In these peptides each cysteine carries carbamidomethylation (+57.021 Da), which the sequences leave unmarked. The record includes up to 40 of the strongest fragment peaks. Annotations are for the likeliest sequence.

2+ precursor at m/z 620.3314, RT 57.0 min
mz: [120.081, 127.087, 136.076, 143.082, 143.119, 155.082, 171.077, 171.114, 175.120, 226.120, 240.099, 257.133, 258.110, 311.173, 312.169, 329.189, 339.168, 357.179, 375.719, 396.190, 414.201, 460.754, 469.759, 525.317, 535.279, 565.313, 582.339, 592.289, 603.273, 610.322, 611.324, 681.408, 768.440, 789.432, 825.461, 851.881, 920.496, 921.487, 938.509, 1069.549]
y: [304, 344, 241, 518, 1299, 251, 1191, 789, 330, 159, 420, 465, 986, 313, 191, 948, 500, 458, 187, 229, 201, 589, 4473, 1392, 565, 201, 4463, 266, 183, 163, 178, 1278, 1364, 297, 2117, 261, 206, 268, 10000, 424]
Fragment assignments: 175.12: y1 +R; 525.32: y5; 582.34: y6 +G; 681.41: y7 +V; 768.44: y8 +S; 825.46: y9 +G; 938.51: y10 +P[+15.9949]; 469.76: y10++; 1069.55: y11 +M; 535.28: y11++; 171.11: b2 +GL; 312.17: y3-NH3; 565.31: y6-NH3; 375.72: y8-H2O++; 920.50: y10-H2O; 921.49: y10-NH3; 460.75: y10-H2O++; 143.12: a2; 611.32: p-H2O++; 127.09: int. GP-CO; 143.08: int. P[+15.9949]G-CO; 155.08: int. GP; 171.08: int. P[+15.9949]G; 240.10: int. P[+15.9949]GS-H2O; 258.11: int. P[+15.9949]GS; 311.17: int. GPVG; 357.18: int. P[+15.9949]GSV; 414.20: int. P[+15.9949]GSVG
Rank 1: GLMP[+15.9949]GSVGPVGPR - 99%
Formula: C53H90N16O16S
Cleavage: one end was not made by the enzyme

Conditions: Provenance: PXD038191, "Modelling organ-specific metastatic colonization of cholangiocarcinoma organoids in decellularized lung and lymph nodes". Species: Homo sapiens. Digestion: trypsin. Setup: Orbitrap Fusion Lumos, HCD.